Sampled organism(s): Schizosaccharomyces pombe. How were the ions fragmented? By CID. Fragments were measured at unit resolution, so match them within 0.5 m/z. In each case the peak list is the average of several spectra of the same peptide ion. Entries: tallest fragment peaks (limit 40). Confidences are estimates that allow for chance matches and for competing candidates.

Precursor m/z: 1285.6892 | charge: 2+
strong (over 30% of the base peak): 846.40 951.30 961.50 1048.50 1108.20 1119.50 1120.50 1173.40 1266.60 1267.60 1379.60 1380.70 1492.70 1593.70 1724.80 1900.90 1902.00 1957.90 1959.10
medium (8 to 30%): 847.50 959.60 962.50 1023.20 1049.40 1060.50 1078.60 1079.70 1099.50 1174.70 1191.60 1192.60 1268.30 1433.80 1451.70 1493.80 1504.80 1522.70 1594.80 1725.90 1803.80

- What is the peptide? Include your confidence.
    LIEGLSGPPLTILFASDGGTAENVAK | 99%

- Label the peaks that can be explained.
  846.40: y9, 847.50: y9 M+1, 951.30: y19++, 959.60: b10-H2O, 961.50: y10, 962.50: y10 M+1, 1023.20: y21++, 1048.50: y11, 1049.40: y11 M+1, 1060.50: b11-H2O, 1078.60: b11, 1079.70: y22++, 1108.20: y23++, 1119.50: y12, 1120.50: y12 M+1, 1191.60: b12, 1192.60: b12 M+1, 1266.60: y13, 1267.60: y13 M+1, 1379.60: y14, 1380.70: y14 M+1, 1433.80: b14-H2O, 1451.70: b14, 1492.70: y15, 1493.80: y15 M+1, 1504.80: b15-H2O, 1522.70: b15, 1593.70: y16, 1594.80: y16 M+1, 1724.80: b17, 1725.90: b17 M+1, 1803.80: y18, 1900.90: y19, 1902.00: y19 M+1, 1957.90: y20, 1959.10: y20 M+1

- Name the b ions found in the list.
  b11, b12, b14, b15 and b17.

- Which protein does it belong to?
  Sulfite reductase [NADPH] subunit beta (sir1, Q1K9C2), residues 719 to 744.

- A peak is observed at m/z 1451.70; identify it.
  Peak at m/z 1451.70, assigned b14: the first 14 residues (LIEGLSGPPLTILF), charge 1+.